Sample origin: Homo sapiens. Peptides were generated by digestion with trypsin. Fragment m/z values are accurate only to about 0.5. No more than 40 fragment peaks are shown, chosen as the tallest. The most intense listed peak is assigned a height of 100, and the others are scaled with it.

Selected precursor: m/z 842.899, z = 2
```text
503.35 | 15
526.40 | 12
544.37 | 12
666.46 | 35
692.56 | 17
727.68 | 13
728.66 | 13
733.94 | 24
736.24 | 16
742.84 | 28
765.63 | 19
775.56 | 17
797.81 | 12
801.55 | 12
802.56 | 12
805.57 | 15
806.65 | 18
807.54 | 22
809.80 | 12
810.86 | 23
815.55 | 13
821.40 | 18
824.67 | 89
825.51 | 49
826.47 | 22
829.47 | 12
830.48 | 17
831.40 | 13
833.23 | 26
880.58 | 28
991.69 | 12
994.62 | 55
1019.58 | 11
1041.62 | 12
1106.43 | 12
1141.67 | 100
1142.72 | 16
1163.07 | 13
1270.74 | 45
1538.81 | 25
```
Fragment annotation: 503.35 is y4 | 666.46 is y5 +Y | 765.63 is y6 +V | 880.58 is y7 +D | 994.62 is y8 +N | 1141.67 is y9 +F | 1270.74 is y10 +E | 692.56 is y11^2 +L | 807.54 is y13^2 +ET | 544.37 is b5 | 805.57 is b7 +FN | 1019.58 is b9 +DV | 1538.81 is b13 | 733.94 is y12-H2O^2 | 526.40 is b5-H2O | 1142.72 is y9 iso1
Ranking:
- AETLEFNDVYQEVK, probability 0.90
Calculated monoisotopic mass: 1683.7992 Da
Explained intensity: 48%
Stretches of unproven order: E2-T3, Q11-V13